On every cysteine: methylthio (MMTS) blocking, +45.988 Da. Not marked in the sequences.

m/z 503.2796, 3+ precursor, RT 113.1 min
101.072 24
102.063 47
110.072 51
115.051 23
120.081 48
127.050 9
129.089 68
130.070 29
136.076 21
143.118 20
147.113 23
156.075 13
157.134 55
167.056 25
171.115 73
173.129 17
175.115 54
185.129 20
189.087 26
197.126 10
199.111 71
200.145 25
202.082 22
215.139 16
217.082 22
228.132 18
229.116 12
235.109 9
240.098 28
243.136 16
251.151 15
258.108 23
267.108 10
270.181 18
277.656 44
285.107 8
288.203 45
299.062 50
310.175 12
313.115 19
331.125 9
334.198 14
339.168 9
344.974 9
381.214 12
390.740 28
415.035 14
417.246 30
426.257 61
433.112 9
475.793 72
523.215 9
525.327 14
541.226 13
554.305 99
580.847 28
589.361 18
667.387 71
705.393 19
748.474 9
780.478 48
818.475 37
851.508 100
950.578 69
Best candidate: GGSEQVVALLHEIR [secure]
Error: +1.0 ppm
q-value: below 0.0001
Interpreted peaks: imm(Q) = 101.07, imm(H) = 110.07, b2 = 115.05, AL-28 internal = 157.13, AL internal = 185.13, SE-28 internal = 189.09, b3 = 202.08, EI-28 internal = 215.14, SE internal = 217.08, QV internal = 228.13, EQ-18 internal = 240.10, EI internal = 243.14, LH internal = 251.15, EQ internal = 258.11, HE internal = 267.11, VVA internal = 270.18, y4^2 = 277.66, y2 = 288.20, b4-18 = 313.12, b4 = 331.13, y5^2 = 334.20, y6^2 = 390.74, y3 = 417.25, y7^2 = 426.26, y8^2 = 475.79, y9^2 = 525.33, b6-17 = 541.23, y4 = 554.31, y10-17^2 = 580.85, y10^2 = 589.36, y5 = 667.39, y6 = 780.48, y7 = 851.51, y8 = 950.58

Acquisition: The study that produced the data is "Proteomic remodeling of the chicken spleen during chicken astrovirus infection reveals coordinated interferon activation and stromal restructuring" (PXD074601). Taxon: Gallus gallus. Experimental condition: strain: specific-pathogen-free White Leghorn; material: spleen; time: 4 days post-infection. Protease: trypsin. Data acquired on Q Exactive.